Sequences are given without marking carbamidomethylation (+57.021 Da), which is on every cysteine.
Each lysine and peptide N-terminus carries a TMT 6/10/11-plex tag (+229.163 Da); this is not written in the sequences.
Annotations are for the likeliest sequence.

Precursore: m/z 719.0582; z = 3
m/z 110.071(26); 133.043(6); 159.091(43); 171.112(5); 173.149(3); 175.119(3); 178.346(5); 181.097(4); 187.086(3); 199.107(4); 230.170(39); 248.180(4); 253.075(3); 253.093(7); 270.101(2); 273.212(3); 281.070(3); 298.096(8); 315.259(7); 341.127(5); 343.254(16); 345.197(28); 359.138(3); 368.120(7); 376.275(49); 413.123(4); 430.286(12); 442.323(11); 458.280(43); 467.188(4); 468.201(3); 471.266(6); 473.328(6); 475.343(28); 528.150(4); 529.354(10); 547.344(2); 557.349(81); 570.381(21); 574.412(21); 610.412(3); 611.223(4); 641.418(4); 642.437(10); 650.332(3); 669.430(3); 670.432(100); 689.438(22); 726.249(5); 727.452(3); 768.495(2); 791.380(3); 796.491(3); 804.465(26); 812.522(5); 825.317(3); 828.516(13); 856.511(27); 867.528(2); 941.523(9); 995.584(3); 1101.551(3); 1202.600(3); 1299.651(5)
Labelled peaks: 376.275 is y1, 475.343 is y2, 574.412 is y3, 689.438 is y4, 804.465 is y5, 941.523 is y6, 471.266 is y6++, 1101.551 is y7, 1202.600 is y8, 1299.651 is y9, 650.332 is y9++, 345.197 is b1, 458.280 is b2, 557.349 is b3, 670.432 is b4, 856.511 is b5, 791.380 is b11++, 430.286 is a2, 529.354 is a3, 642.437 is a4, 828.516 is a5, 171.112 is internal-PT-CO, 181.097 is internal-PT-H2O, 199.107 is internal-PT, 253.093 is internal-HD, 270.101 is internal-CH-CO, 298.096 is internal-CH, 341.127 is internal-PTC-H2O, 359.138 is internal-PTC, 368.120 is internal-HDD, 413.123 is internal-CHD, 467.188 is internal-HDDV, 528.150 is internal-CHDD, 611.223 is internal-PTCHD, 726.249 is internal-PTCHDD, 110.071 is H immonium, 133.043 is C(cam) immonium, 159.091 is W immonium, 230.170 is intact tag
Proposed peptides: {"DIVLWPTCHDDVVK": "99%"}
Modifications: only the fixed ones
Elemental formula: C92[13C]8H157N21[15N]2O27S
Matched intensity: 85%
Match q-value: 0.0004
Taxon: Homo sapiens
Neutral mass: 2154.153 Da
Residues whose order the peaks leave open: none

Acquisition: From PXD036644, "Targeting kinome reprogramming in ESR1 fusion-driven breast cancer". Organisms in this study: Homo sapiens and Mus musculus. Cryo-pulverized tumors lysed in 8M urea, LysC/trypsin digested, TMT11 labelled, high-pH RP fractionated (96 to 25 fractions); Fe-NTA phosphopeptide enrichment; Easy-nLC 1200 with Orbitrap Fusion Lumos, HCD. Sample details: material: patient-derived xenograft tumor; clinical group: ER-positive breast cancer; fraction: 04. Proteins were digested with trypsin. Fragment ions were generated by HCD.